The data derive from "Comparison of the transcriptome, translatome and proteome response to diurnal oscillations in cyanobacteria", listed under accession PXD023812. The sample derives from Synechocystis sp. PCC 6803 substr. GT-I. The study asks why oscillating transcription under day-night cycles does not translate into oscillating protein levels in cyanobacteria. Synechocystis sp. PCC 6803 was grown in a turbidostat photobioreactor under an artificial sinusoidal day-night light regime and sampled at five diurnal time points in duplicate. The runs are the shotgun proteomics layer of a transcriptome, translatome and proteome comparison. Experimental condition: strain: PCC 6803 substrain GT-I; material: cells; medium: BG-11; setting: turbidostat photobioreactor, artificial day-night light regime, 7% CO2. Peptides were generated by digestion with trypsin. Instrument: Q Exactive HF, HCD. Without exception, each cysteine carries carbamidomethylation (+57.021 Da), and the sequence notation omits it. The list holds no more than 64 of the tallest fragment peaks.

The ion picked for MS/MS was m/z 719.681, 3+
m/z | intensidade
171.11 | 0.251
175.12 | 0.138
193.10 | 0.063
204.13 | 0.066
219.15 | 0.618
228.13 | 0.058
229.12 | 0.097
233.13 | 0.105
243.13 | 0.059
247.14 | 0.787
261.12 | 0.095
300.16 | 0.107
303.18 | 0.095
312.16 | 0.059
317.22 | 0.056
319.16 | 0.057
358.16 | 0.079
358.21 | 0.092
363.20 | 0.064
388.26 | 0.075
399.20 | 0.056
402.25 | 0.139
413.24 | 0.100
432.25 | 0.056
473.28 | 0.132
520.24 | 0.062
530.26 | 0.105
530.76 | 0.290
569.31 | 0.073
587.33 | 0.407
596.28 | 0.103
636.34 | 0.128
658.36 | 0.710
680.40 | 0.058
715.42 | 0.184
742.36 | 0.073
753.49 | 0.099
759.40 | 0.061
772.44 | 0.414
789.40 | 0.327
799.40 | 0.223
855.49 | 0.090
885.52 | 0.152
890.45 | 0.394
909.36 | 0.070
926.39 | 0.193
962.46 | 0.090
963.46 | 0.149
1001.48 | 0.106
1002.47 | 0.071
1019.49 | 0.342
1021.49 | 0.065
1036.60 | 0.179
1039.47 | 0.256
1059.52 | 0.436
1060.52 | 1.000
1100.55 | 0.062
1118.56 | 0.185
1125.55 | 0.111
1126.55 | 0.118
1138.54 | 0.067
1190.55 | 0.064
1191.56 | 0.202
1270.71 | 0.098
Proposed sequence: AVGYENYEIVETMANAVQR
Assignment confidence: very strong
Not ruled out: n/a
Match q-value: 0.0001; Source protein: UDP-N-acetylmuramoylalanine--D-glutamate ligase (murD, P73668); Residues whose order the peaks leave open: A1-V2, Y4-E5, N6-E8
Matched peaks:
y1 175.12
y2 303.18
y3 402.25
y4 473.28
y5 587.33
y6 658.36
y7 789.40
y8 890.45
y9 1019.49
y10 1118.56
b2 171.11
b3 228.13
b5 520.24
b8 926.39
b9 1039.47
b10 1138.54
y9-H2O 1001.48
y9-NH3 1002.47
y10-H2O 1100.55
b8-NH3 909.36